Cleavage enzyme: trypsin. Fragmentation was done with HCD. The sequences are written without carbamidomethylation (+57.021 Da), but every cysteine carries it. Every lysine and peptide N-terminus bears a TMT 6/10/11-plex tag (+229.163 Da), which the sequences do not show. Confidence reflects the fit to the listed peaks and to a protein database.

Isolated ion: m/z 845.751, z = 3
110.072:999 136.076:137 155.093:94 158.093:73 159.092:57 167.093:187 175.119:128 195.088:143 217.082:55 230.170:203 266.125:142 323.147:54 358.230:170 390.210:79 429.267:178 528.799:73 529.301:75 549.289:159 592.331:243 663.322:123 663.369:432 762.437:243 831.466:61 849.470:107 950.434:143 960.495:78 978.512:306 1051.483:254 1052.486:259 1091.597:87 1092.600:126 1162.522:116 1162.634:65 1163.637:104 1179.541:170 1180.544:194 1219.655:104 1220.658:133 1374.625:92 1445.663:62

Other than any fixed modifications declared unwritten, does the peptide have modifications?
None to report.

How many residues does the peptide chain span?
22 residues.

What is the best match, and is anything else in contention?
1. QAYAVSELAGHQTSAESWGTGR | 99%

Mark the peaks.
- y1, 175.119
- y4, 390.210
- y6, 663.322
- y9, 950.434
- y10, 1051.483
- y11, 1179.541
- b1, 358.230
- b2, 429.267
- b3, 592.331
- b4, 663.369
- b5, 762.437
- b6, 849.470
- b7, 978.512
- b8, 1091.597
- b9, 1162.634
- b10, 1219.655
- y1-NH3, 158.093
- y11-NH3, 1162.522
- b6-H2O, 831.466
- b7-H2O, 960.495
- int GH-CO, 167.093
- int GH, 195.088
- int SE, 217.082
- int HQ, 266.125
- int GHQ, 323.147
- Imm-H, 110.072
- Imm-Y, 136.076
- Imm-W, 159.092
- tag ion, 230.170
- y10 M+1, 1052.486
- y11 M+1, 1180.544
- b10 M+1, 1220.658

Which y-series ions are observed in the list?
y1, y4, y6, y9, y10 and y11.